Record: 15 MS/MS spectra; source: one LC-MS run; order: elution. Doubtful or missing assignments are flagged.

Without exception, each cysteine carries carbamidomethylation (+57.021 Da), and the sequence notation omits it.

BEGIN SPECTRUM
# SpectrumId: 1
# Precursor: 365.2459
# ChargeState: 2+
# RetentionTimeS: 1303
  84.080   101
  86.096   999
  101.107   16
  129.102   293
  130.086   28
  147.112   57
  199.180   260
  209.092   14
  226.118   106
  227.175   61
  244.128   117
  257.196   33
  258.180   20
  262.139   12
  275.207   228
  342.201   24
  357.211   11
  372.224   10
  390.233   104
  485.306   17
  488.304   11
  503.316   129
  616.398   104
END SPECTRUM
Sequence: no reliable match

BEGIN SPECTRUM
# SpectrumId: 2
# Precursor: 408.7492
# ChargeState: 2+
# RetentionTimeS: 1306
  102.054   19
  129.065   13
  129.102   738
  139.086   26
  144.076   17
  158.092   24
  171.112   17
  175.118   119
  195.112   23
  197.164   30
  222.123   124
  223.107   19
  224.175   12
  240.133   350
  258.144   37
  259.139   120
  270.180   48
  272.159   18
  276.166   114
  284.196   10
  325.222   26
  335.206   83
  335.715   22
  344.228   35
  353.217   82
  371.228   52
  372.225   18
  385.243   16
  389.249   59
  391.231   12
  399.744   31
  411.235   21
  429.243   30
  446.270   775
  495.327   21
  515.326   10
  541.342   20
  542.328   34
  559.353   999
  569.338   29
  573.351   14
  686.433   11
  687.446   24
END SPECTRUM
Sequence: EKLGITR
Chance of being right: 99%
Theoretical neutral mass: 815.4865 Da | Explained intensity: 70% | Cleavages seen: 6 of 6
Assignments: 102.054 is a1, 158.092 is y1-NH3, 171.112 is int. LG, 175.118 is y1, 240.133 is b2-H2O, 258.144 is b2, 259.139 is y2-NH3, 272.159 is int. GIT, 276.166 is y2, 284.196 is int. LGI, 335.715 is y6-NH3 2+, 344.228 is y6 2+, 353.217 is b3-H2O, 371.228 is b3, 372.225 is y3-NH3, 385.243 is int. LGIT, 389.249 is y3, 399.744 is p-H2O 2+, 429.243 is y4-NH3, 446.270 is y4, 542.328 is y5-NH3, 559.353 is y5, 687.446 is y6

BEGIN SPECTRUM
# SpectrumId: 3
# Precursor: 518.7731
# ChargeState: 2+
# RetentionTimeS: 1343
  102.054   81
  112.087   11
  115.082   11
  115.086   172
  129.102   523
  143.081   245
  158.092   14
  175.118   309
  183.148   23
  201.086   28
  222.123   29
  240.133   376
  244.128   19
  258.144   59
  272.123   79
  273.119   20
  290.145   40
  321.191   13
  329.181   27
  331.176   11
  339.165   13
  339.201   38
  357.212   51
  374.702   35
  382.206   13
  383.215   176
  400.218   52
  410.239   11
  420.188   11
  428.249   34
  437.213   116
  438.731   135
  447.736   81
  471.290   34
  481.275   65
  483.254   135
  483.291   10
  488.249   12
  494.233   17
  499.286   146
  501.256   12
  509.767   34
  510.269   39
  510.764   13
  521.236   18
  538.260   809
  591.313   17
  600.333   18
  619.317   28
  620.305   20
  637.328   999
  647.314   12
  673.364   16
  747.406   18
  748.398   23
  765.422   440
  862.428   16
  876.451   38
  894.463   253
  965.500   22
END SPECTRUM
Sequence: AAEKVTFDR
Chance of being right: 99%
Theoretical neutral mass: 1035.5349 Da | Explained intensity: 88% | Cleavages seen: 8 of 8
Assignments: 102.054 is E immonium, 112.087 is R-NH3 immonium, 115.086 is a2, 143.081 is b2, 158.092 is y1-NH3, 175.118 is y1, 201.086 is int. AE, 240.133 is int. EK-H2O, 244.128 is a3, 258.144 is int. EK, 272.123 is b3, 273.119 is y2-NH3, 290.145 is y2, 329.181 is int. AEK, 339.201 is int. EKV-H2O, 357.212 is int. EKV, 374.702 is y6-NH3 2+, 382.206 is b4-H2O, 383.215 is y6 2+, 400.218 is b4, 420.188 is y3-NH3, 428.249 is int. AEKV, 437.213 is y3, 438.731 is y7-H2O 2+, 447.736 is y7 2+, 471.290 is a5, 481.275 is b5-H2O, 483.254 is y8 2+, 499.286 is b5, 509.767 is p-H2O 2+, 510.269 is p-H2O 2+ iso1, 521.236 is y4-NH3, 538.260 is y4, 600.333 is b6, 619.317 is y5-H2O, 620.305 is y5-NH3, 637.328 is y5, 747.406 is b7, 748.398 is y6-NH3, 765.422 is y6, 862.428 is b8, 876.451 is y7-H2O, 894.463 is y7, 965.500 is y8

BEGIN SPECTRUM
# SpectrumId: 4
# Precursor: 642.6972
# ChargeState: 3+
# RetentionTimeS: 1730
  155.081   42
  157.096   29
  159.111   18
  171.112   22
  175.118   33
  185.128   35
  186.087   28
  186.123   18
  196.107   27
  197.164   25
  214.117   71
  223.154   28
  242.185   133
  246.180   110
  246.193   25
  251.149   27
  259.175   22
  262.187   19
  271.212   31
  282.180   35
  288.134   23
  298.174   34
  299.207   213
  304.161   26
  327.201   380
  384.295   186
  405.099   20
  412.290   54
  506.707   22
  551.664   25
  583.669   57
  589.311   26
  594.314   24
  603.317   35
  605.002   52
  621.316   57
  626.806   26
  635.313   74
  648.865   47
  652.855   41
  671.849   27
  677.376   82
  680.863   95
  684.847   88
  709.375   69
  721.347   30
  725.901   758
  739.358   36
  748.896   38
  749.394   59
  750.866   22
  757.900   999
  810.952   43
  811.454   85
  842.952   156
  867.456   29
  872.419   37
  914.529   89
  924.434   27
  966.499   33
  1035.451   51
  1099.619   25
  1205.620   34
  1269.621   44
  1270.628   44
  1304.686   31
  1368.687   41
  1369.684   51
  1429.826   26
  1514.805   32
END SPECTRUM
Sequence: IKGIPGPTGTIRGEM(ox)GVVK
Chance of being right: 90%
Theoretical neutral mass: 1925.0768 Da | Explained intensity: 61% | Cleavages seen: 7 of 18
Assignments: 242.185 is b2, 246.180 is y2, 271.212 is a3, 282.180 is b3-NH3, 299.207 is b3, 384.295 is a4, 412.290 is b4, 605.002 is y18 3+, 648.865 is y13-CH4SO 2+, 677.376 is y14-CH4SO 2+, 680.863 is y13 2+, 709.375 is y14 2+, 725.901 is y15-CH4SO 2+, 748.896 is y15-H2O 2+, 749.394 is y15-NH3 2+, 757.900 is y15 2+, 810.952 is y17-CH4SO 2+, 811.454 is y17-CH4SO 2+ iso1, 842.952 is y17 2+, 1514.805 is y15

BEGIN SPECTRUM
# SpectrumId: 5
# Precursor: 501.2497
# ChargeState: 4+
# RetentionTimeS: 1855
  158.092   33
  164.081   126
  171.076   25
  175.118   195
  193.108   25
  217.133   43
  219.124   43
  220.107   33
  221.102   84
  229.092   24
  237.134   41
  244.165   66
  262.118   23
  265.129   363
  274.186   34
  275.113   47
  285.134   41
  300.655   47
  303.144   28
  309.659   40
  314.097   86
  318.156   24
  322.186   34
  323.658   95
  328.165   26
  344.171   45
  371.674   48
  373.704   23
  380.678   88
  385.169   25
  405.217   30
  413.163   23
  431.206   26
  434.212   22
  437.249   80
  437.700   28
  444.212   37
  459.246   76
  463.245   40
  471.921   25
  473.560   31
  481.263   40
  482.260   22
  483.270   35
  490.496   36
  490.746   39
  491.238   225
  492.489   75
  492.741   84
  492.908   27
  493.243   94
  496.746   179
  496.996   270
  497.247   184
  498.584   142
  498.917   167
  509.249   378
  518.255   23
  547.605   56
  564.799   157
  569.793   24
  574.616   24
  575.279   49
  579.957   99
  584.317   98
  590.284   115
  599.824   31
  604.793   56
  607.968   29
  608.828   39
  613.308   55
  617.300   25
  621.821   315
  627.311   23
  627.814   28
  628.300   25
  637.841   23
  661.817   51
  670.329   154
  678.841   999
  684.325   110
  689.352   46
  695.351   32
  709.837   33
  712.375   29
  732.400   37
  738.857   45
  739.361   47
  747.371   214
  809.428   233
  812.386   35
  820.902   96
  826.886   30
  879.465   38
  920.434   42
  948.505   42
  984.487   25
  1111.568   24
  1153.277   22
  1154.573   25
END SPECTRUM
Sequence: HFLQSGLMAMEPQTGNIK
Chance of being right: 70%
Assignments: 285.134 is b2, 493.243 is b9 2+, 496.746 is p-H2O 4+, 496.996 is p-NH3 4+, 497.247 is p-NH3 4+ iso1, 509.249 is y9 2+, 613.308 is b5, 670.329 is b6, 695.351 is y13 2+, 738.857 is y14 2+, 739.361 is y14 2+ iso1

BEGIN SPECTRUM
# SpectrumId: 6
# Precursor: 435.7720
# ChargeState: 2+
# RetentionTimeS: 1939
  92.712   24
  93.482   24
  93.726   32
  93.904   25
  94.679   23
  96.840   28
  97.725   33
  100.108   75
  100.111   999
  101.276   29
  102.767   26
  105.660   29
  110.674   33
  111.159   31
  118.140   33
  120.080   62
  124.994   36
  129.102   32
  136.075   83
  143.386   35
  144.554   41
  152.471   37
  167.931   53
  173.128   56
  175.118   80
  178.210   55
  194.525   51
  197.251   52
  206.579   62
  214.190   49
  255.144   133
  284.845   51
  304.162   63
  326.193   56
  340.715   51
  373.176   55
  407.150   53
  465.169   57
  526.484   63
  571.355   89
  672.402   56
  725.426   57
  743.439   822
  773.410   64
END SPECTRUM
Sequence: none found

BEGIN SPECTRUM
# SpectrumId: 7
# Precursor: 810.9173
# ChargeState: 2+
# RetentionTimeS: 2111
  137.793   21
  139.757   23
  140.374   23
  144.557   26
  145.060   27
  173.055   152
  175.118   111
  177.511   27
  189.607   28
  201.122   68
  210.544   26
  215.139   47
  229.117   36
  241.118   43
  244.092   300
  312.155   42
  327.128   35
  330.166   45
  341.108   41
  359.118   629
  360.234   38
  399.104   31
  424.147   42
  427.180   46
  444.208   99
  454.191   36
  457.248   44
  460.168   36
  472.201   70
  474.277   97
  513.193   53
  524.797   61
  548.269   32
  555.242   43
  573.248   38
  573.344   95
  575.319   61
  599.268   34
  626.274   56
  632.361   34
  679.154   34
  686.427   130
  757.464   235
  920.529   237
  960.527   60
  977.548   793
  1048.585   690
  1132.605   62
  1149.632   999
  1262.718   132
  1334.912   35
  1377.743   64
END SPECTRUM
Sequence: DGADITAGYALVNGKR
Chance of being right: 99%
Theoretical neutral mass: 1619.8267 Da | Explained intensity: 90% | Cleavages seen: 13 of 15
Assignments: 145.060 is a2, 173.055 is b2, 175.118 is y1, 201.122 is int. DI-CO, 215.139 is int. IT, 229.117 is int. DI, 244.092 is b3, 312.155 is int. DIT-H2O, 330.166 is int. DIT, 341.108 is b4-H2O, 359.118 is b4, 360.234 is y3, 444.208 is a5, 454.191 is b5-H2O, 457.248 is y4-NH3, 472.201 is b5, 474.277 is y4, 524.797 is y10 2+, 555.242 is b6-H2O, 573.248 is b6, 573.344 is y5, 575.319 is y11 2+, 626.274 is b7-H2O, 686.427 is y6, 757.464 is y7, 920.529 is y8, 960.527 is y9-NH3, 977.548 is y9, 1048.585 is y10, 1132.605 is y11-NH3, 1149.632 is y11, 1262.718 is y12, 1377.743 is y13

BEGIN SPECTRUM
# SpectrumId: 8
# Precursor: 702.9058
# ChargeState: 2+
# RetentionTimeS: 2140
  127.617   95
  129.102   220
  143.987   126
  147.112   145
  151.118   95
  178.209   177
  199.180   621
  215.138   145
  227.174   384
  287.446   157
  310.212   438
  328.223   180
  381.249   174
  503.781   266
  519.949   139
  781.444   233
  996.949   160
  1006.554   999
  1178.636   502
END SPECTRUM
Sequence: IITAPQSGTILYK
Chance of being right: 90%
Theoretical neutral mass: 1403.8024 Da | Explained intensity: 82% | Cleavages seen: 5 of 12
Assignments: 129.102 is y1-H2O, 147.112 is y1, 199.180 is a2, 215.138 is int. IT, 227.174 is b2, 310.212 is b3-H2O, 328.223 is b3, 381.249 is b4-H2O, 503.781 is y9 2+, 781.444 is y7, 1006.554 is y9, 1178.636 is y11

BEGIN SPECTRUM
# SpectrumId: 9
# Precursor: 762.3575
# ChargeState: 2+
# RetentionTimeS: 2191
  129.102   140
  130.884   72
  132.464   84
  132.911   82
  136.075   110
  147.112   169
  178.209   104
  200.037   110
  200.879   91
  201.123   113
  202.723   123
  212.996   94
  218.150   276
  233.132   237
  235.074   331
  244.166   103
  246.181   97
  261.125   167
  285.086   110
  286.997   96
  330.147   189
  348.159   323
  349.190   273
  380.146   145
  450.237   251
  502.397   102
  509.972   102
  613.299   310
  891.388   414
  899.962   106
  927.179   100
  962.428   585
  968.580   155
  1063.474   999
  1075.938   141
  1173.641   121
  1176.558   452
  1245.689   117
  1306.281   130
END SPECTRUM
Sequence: ISM(ox)LTAYDYTMAK
Chance of being right: 99%
Theoretical neutral mass: 1522.7048 Da | Explained intensity: 71% | Cleavages seen: 10 of 12
Assignments: 129.102 is y1-H2O, 136.075 is Y immonium, 147.112 is y1, 201.123 is b2, 218.150 is y2, 233.132 is int. M(ox)L-CO, 235.074 is int. SM(ox), 261.125 is int. M(ox)L, 330.147 is b3-H2O, 348.159 is b3, 349.190 is y3, 380.146 is int. DYT, 450.237 is y4, 613.299 is y5, 891.388 is y7, 962.428 is y8, 1063.474 is y9, 1176.558 is y10

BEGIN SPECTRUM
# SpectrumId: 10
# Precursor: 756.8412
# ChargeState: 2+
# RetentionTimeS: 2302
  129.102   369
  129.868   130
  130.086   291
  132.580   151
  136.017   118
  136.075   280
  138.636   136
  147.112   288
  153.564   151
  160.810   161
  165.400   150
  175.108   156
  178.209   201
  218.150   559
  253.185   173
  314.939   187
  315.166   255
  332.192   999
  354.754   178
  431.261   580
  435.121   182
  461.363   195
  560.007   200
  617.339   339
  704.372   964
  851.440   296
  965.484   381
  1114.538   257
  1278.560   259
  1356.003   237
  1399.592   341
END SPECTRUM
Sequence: IGDDM(ox)NFSWVNAK
Chance of being right: 99%
Theoretical neutral mass: 1511.6715 Da | Explained intensity: 62% | Cleavages seen: 9 of 12
Assignments: 129.102 is y1-H2O, 130.086 is y1-NH3, 147.112 is y1, 218.150 is y2, 315.166 is y3-NH3, 332.192 is y3, 431.261 is y4, 617.339 is y5, 704.372 is y6, 851.440 is y7, 965.484 is y8, 1399.592 is y12

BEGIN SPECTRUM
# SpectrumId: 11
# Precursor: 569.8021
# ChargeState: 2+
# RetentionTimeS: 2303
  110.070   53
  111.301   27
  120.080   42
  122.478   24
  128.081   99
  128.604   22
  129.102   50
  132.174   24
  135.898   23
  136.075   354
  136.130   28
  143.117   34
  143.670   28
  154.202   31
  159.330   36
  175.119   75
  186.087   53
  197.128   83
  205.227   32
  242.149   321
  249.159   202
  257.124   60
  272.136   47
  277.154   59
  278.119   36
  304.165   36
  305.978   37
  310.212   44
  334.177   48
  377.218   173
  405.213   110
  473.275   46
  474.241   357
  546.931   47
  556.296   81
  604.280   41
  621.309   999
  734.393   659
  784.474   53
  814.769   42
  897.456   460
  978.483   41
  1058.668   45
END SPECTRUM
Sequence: no peptide assigned

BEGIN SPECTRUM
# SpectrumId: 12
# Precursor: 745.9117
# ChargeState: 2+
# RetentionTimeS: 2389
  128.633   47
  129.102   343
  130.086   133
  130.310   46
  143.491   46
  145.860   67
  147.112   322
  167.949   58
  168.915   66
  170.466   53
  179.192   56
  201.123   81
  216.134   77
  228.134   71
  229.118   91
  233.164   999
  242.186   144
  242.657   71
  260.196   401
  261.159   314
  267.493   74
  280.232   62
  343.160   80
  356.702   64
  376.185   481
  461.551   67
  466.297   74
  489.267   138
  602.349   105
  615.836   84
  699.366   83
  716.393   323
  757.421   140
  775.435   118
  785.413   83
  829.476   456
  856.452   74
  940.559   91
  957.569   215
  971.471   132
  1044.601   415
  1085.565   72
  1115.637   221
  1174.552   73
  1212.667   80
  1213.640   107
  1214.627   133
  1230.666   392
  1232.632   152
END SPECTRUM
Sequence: FLDASKLNLNDLK
Chance of being right: 99%
Theoretical neutral mass: 1489.8140 Da | Explained intensity: 77% | Cleavages seen: 10 of 12
Assignments: 129.102 is y1-H2O, 130.086 is y1-NH3, 147.112 is y1, 201.123 is int. LD-CO, 216.134 is int. SK, 228.134 is int. LN, 229.118 is int. LD, 233.164 is a2, 242.186 is y2-H2O, 260.196 is y2, 261.159 is b2, 343.160 is int. LND, 376.185 is b3, 489.267 is y4, 602.349 is y5, 615.836 is y11 2+, 699.366 is y6-NH3, 716.393 is y6, 757.421 is b7-H2O, 775.435 is b7, 829.476 is y7, 957.569 is y8, 1044.601 is y9, 1115.637 is y10, 1230.666 is y11

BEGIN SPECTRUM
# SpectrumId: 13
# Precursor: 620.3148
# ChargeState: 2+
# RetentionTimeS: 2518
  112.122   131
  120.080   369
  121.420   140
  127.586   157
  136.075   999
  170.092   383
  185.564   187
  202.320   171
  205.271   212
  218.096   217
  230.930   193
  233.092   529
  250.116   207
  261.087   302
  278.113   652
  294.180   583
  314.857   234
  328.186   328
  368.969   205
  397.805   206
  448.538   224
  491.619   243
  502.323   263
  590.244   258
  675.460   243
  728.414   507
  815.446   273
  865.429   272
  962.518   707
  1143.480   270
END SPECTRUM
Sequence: YNFSPEEILK
Chance of being right: 90%
Theoretical neutral mass: 1238.6183 Da | Explained intensity: 44% | Cleavages seen: 4 of 9
Assignments: 120.080 is F immonium, 136.075 is Y immonium, 250.116 is a2, 261.087 is b2-NH3, 278.113 is b2, 502.323 is y4, 728.414 is y6, 815.446 is y7, 962.518 is y8

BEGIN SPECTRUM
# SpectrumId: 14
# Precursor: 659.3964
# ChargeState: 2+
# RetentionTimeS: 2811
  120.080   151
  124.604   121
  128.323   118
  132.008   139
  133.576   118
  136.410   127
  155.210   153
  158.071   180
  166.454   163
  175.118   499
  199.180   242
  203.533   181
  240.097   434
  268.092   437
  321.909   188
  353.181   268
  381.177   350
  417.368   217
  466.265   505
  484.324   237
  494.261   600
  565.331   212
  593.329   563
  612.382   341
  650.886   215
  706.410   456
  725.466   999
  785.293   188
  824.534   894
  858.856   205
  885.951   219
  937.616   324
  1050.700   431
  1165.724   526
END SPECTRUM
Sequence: none found

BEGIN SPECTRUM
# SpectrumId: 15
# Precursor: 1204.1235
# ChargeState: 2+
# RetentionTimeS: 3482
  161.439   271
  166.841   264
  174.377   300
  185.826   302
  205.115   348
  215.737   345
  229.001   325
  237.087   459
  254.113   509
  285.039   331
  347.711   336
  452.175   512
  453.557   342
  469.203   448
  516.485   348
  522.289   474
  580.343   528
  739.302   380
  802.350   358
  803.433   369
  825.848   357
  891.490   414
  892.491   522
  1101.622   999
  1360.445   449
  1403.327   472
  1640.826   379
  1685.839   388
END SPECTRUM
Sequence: no peptide assigned

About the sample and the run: The sample originates from Flavobacterium johnsoniae UW101. Recorded for this sample: strain: UW101; extract: SDS-PAGE gel bands, trypsin digest. Protease: trypsin. Acquired on Orbitrap Fusion Lumos.